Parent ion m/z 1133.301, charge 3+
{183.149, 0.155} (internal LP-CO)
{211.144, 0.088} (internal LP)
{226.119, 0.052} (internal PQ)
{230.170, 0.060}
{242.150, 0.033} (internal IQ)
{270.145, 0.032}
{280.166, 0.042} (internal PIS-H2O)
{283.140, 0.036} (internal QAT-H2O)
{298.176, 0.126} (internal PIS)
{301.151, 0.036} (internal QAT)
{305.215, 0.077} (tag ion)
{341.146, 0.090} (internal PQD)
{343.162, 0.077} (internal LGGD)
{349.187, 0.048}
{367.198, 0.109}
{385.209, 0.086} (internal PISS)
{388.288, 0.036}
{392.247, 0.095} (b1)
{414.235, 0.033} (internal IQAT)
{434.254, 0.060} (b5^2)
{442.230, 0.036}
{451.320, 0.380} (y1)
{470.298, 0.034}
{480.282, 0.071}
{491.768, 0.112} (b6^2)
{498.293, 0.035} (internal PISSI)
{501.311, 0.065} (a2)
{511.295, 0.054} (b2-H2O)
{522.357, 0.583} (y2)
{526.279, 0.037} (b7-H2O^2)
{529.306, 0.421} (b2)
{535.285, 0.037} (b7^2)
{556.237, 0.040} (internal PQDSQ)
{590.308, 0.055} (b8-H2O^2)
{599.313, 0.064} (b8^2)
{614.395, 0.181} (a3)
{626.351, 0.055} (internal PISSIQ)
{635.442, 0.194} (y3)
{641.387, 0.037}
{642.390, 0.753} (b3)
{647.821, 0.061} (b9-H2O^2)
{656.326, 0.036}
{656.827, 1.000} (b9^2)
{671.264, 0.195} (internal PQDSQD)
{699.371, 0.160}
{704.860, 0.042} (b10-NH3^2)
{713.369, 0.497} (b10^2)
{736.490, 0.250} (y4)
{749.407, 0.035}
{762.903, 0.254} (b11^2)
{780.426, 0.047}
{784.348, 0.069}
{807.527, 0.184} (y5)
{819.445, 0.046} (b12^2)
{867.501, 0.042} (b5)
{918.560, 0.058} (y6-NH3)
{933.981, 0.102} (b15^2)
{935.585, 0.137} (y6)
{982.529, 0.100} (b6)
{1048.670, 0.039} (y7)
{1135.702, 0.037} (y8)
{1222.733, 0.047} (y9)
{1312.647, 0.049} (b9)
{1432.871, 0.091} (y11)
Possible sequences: {"[TMTpro]-SHLPQDSQDLVLGGDVPISSIQATIAK[TMTpro]": "very strong, 99%"}
Modifications: a TMTpro tag on the N-terminus and a TMTpro tag on K27
Share of listed intensity explained: 90%
Bond coverage: 22 of 26
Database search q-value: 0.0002
Protein: Tyrosine-protein phosphatase non-receptor type 23 (Ptpn23, O88902)
Position in protein: 1341-1367
Order not shown by the fragments: P4-Q5, G13-D15, P17-I18

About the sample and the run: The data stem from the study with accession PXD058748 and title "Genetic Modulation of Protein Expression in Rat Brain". Derived from Rattus norvegicus. Recorded for this sample: material: whole brain. The peptides come from proteins digested with trypsin. Setup: Orbitrap Fusion, HCD.